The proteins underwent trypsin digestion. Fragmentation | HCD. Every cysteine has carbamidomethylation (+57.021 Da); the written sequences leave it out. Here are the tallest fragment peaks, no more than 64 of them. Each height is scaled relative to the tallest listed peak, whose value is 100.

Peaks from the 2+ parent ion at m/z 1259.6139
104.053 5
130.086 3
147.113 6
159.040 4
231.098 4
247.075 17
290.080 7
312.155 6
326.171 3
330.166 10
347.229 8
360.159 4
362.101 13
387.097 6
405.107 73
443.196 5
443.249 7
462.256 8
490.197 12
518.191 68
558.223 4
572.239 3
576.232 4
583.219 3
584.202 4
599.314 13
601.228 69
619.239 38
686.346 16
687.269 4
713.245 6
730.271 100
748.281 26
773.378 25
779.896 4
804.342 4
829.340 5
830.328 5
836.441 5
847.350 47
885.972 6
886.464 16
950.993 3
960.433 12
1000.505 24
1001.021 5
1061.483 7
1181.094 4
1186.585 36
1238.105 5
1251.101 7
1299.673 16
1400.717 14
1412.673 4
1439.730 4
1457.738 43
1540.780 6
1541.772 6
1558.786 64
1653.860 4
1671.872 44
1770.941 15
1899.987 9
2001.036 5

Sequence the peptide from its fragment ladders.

Precursor (2+) at m/z 1259.6139: neutral mass 2517.213 Da.

y-ion ladder, read starting at the C-terminus, from H2O plus a proton (19.018):
y1 147.113: +128.095 = K
y3 347.229: +200.116 = perhaps L/I + S, or T + V (order unknown)
y4 462.256: +115.027 = D
y5 599.314: +137.058 = H
y6 686.346: +87.032 = S
y7 773.378: +87.032 = S
y8 886.464: +113.086 = L/I
y9 1000.505: +114.041 = N
y10 1186.585: +186.080 = W
y11 1299.673: +113.088 = L/I
y12 1400.717: +101.044 = T
y13 1457.738: +57.021 = G
y14 1558.786: +101.048 = T
y15 1671.872: +113.086 = L/I
y16 1770.941: +99.069 = V
y17 1899.987: +129.046 = E
y18 2001.036: +101.049 = T
The whole peptide (MH+) lies 517.18 above the last y ion, matching a gap, not read here

b series from the N-terminal end, starting value H+ (1.007):
b1 159.040: +158.033 = D with the terminal +43.01
b2 290.080: +131.040 = M
b3 405.107: +115.027 = D
b4 518.191: +113.084 = L/I
b5 619.239: +101.048 = T
b6 748.281: +129.042 = E
b7 847.350: +99.069 = V
b8 960.433: +113.083 = L/I
b9 1061.483: +101.050 = T

Result: (+43.01)-DMDLTEVLTGTLWNLSSHD<200.116>K, incomplete where a mass is shown. Each L may be isoleucine.

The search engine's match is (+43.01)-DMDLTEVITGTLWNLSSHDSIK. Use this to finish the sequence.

SI accounts for the 200.116 gap (calc. 200.116).
Whole peptide: calculated 2517.206 Da, measured 2517.213.

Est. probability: 0.99
Fragment annotation: 104.053 [imm(M)]; 130.086 [y1-NH3]; 147.113 [y1]; 159.040 [b1]; 231.098 [internal-TE]; 247.075 [internal-MD]; 290.080 [b2]; 312.155 [internal-DLT-H2O]; 330.166 [internal-DLT]; 347.229 [y3]; 360.159 [internal-MDL]; 387.097 [b3-H2O]; 405.107 [b3]; 443.249 [internal-LTEV]; 462.256 [y4]; 490.197 [a4]; 518.191 [b4]; 599.314 [y5]; 601.228 [b5-H2O]; 619.239 [b5]; 686.346 [y6]; 730.271 [b6-H2O]; 748.281 [b6]; 773.378 [y7]; 779.896 [y14^2]; 829.340 [b7-H2O]; 836.441 [y15^2]; 847.350 [b7]; 885.972 [y16^2]; 886.464 [y8]; 960.433 [b8]; 1000.505 [y9]; 1001.021 [y18^2]; 1061.483 [b9]; 1186.585 [y10]; 1251.101 [parent-NH3^2]; 1299.673 [y11]; 1400.717 [y12]; 1439.730 [y13-H2O]; 1457.738 [y13]; 1540.780 [y14-H2O]; 1541.772 [y14-NH3]; 1558.786 [y14]; 1653.860 [y15-H2O]; 1671.872 [y15]; 1770.941 [y16]; 1899.987 [y17]; 2001.036 [y18]